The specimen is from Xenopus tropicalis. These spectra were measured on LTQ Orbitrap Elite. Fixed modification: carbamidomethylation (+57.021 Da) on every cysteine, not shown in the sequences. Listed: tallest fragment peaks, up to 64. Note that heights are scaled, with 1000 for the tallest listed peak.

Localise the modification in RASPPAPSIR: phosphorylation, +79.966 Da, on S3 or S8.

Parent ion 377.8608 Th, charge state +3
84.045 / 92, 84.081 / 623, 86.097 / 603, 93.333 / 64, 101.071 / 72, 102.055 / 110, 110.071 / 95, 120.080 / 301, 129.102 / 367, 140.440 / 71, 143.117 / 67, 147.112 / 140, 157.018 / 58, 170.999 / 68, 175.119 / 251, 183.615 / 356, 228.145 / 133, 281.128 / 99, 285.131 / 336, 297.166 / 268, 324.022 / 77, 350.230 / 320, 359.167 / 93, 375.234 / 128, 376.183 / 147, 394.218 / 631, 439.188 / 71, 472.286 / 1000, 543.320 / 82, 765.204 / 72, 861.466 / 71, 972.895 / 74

The modification is on S3: RAS[Phospho]PPAPSIR. Judged by y3 at 375.234, y4 at 472.286 and y5 at 543.320, the fit is to S3 and not to S8.

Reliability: 99%
Peak annotations:
* 175.119 = y1
* 375.234 = y3
* 472.286 = y4
* 543.320 = y5
* 228.145 = b2
* 297.166 = b3-98
* 394.218 = b4-98
* 86.097 = immonium L/I